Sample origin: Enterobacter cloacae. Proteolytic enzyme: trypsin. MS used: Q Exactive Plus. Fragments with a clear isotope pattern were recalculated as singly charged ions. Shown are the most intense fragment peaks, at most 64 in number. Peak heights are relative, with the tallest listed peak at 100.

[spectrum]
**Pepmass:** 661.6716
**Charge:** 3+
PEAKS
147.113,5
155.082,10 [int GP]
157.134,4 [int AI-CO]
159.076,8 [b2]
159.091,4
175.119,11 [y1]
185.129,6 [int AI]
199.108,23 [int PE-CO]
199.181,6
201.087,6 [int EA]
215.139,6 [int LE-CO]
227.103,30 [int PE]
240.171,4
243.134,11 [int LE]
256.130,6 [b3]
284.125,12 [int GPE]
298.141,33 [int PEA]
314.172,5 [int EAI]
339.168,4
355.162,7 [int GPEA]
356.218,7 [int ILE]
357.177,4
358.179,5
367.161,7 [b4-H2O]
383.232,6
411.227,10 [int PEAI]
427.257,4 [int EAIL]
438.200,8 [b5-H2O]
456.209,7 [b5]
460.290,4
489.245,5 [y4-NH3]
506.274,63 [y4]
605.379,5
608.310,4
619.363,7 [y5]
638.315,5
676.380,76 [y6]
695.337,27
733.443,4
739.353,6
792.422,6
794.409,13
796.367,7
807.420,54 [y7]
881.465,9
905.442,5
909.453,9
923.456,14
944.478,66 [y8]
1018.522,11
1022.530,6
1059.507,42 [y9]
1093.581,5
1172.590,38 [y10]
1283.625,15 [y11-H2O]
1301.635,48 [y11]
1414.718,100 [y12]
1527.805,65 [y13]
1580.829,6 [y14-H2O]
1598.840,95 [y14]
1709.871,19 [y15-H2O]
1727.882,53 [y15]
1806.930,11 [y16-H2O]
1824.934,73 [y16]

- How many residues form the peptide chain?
  18 residues long.

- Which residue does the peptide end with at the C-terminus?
  Arginine (R).

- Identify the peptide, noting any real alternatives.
  TGPEAILELDHMGLPFSR, 0.99